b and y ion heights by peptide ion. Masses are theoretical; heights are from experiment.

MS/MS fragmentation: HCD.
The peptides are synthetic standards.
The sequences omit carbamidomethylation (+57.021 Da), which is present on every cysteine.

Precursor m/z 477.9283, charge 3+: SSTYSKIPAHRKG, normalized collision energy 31
175.071[19] (b2)
249.151[5] (y4²⁺)
276.119[2] (b3)
284.669[1] (y5²⁺)
333.196[30] (y6²⁺)
360.235[2] (y3)
389.738[3] (y7²⁺)
439.182[2] (b4)
453.785[6] (y8²⁺)
497.294[51] (y4)
568.331[11] (y5)
578.833[45] (y10²⁺)
629.357[54] (y11²⁺)
654.309[3] (b6)
665.384[100] (y6)
672.873[16] (y12²⁺)
767.393[6] (b7)
778.468[10] (y7)
993.595[4] (y9)

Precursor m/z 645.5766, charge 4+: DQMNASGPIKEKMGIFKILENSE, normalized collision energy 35
148.060[65] (y1)
235.092[49] (y2)
244.093[100] (b2)
349.135[5] (y3)
375.133[4] (b3)
478.178[2] (y4)
489.176[2] (b4)
560.213[2] (b5)
591.262[1] (y5)
663.681[1] (b18³⁺)
697.710[3] (y19³⁺)
701.376[2] (b19³⁺)
735.724[4] (y20³⁺)
779.404[8] (y21³⁺)
832.441[3] (y7)
833.448[3] (y14²⁺)
938.516[3] (y16²⁺)
967.027[3] (y17²⁺)
979.509[4] (y8)
1010.543[5] (y18²⁺)
1046.061[3] (y19²⁺)
1051.560[3] (b19²⁺)
1103.083[2] (y20²⁺)
1149.615[2] (y10)

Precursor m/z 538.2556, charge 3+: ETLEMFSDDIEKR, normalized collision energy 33
175.119[23] (y1)
231.098[12] (b2)
273.174[4] (y4²⁺)
303.214[39] (y2)
330.687[11] (y5²⁺)
344.182[5] (b3)
388.201[13] (y6²⁺)
431.717[67] (y7²⁺)
432.257[14] (y3)
473.224[2] (b4)
505.251[100] (y8²⁺)
545.341[27] (y4)
570.771[72] (y9²⁺)
635.293[36] (y10²⁺)
660.367[31] (y5)
691.835[14] (y11²⁺)
742.359[3] (y12²⁺)
775.394[37] (y6)
862.427[99] (y7)
1009.495[49] (y8)
1140.535[12] (y9)
1269.578[3] (y10)

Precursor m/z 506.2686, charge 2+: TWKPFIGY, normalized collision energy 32
182.081[100] (y1)
239.103[78] (y2)
288.134[4] (b2)
352.187[9] (y3)
416.229[15] (b3)
499.255[2] (y4)
513.282[8] (b4)
596.308[15] (y5)
660.350[40] (b5)
773.434[17] (b6)
830.456[9] (b7)

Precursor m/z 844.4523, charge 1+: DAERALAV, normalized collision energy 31
187.071[7] (b2)
189.123[3] (y2)
316.114[6] (b3)
472.215[29] (b4)
529.346[25] (y5)
543.252[7] (b5)
656.336[5] (b6)
658.388[3] (y6)
727.373[15] (b7)
729.425[100] (y7)

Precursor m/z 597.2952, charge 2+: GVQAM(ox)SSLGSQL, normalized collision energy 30
132.102[78] (y1)
157.097[56] (b2)
260.160[60] (y2)
285.156[100] (b3)
347.193[21] (y3)
356.193[60] (b4)
404.214[16] (y4)
503.228[57] (b5)
517.298[27] (y5)
590.260[22] (b6)
677.292[24] (b7)
790.376[22] (b8)
847.398[28] (b9)
909.435[10] (y9)
934.430[13] (b10)

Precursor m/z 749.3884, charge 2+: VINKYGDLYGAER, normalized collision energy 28
175.119[7] (y1)
213.160[18] (b2)
304.162[2] (y2)
327.203[15] (b3)
375.199[2] (y3)
432.220[9] (y4)
455.298[11] (b4)
586.291[24] (y10²⁺)
595.283[11] (y5)
618.361[21] (b5)
643.312[69] (y11²⁺)
675.382[3] (b6)
699.854[16] (y12²⁺)
708.367[28] (y6)
790.409[7] (b7)
823.394[10] (y7)
880.416[78] (y8)
903.493[2] (b8)
1043.479[100] (y9)
1066.557[2] (b9)
1171.574[15] (y10)
1285.617[23] (y11)

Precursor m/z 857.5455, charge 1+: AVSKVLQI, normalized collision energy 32
171.113[10] (b2)
258.145[7] (b3)
260.160[4] (y2)
373.245[3] (y3)
386.240[32] (b4)
485.308[100] (b5)
598.392[49] (b6)
600.408[6] (y5)
687.440[11] (y6)
726.451[18] (b7)

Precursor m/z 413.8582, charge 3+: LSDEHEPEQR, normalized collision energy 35
175.119[16] (y1)
201.123[3] (b2)
265.140[2] (y4²⁺)
303.178[34] (y2)
398.191[22] (y6²⁺)
432.220[3] (y3)
462.712[4] (y7²⁺)
520.226[6] (y8²⁺)
529.273[100] (y4)
563.742[15] (y9²⁺)
658.315[35] (y5)
795.374[11] (y6)

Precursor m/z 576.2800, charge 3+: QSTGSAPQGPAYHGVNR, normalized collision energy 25
175.119[1] (y1)
216.098[7] (b2)
291.659[2] (y5²⁺)
317.146[2] (b3)
445.252[4] (y4)
457.236[5] (y8²⁺)
485.746[12] (y9²⁺)
549.776[3] (y10²⁺)
582.311[4] (y5)
598.302[100] (y11²⁺)
633.821[21] (y12²⁺)
677.337[9] (y13²⁺)
705.847[15] (y14²⁺)
745.374[2] (y6)
756.371[20] (y15²⁺)
799.887[5] (y16²⁺)
913.464[3] (y8)
970.485[5] (y9)

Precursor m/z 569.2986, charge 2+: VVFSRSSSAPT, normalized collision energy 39
199.144[14] (b2)
217.118[100] (y2)
288.155[2] (y3)
346.213[1] (b3)
589.346[3] (b5)
763.410[2] (b7)
792.385[6] (y8)
850.442[14] (b8)
921.479[20] (b9)
939.453[33] (y9)
1038.521[4] (y10)